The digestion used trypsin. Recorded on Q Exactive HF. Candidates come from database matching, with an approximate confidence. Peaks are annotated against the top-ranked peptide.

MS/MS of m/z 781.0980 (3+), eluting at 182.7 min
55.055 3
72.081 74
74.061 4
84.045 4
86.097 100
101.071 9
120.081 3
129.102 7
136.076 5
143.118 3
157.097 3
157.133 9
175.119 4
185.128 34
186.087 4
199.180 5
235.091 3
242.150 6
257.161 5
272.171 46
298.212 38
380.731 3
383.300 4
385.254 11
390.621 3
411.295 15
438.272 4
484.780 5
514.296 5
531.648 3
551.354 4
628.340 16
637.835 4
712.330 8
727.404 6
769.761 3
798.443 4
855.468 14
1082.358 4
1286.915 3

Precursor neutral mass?
From (m/z − 1.00728) × 3 we get 2340.272 Da.

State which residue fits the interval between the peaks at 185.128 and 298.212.
Taking the difference yields 113.084, in agreement with leucine or isoleucine (L/I), residue mass 113.084.

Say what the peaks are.
y1 +R	175.12
y2 +P	272.17
y3 +L	385.25
y4 +E	514.30
y5 +N	628.34
y6 +V	727.40
y7 +A	798.44
y8 +G	855.47
y9 2+ +I	484.78
b2 +AI	185.13
b3 +L	298.21
b4 +L	411.30
b6-H2O	551.35
a2	157.13
a4	383.30
int(GV-CO)	129.10
int(GV)	157.10
int(QG)	186.09
int(LQ)	242.15
V immonium	72.08
E-H2O immonium	84.05
L/I immonium	86.10
Q immonium	101.07
Y immonium	136.08

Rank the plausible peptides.
* AILLSAEDYLQGVIGAVNELPR (very strong)

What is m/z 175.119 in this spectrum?
Peak at m/z 175.119, assigned y1: the last residue (R), charge 1+.

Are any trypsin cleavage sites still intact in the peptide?
None present.

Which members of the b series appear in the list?
b2, b3 and b4.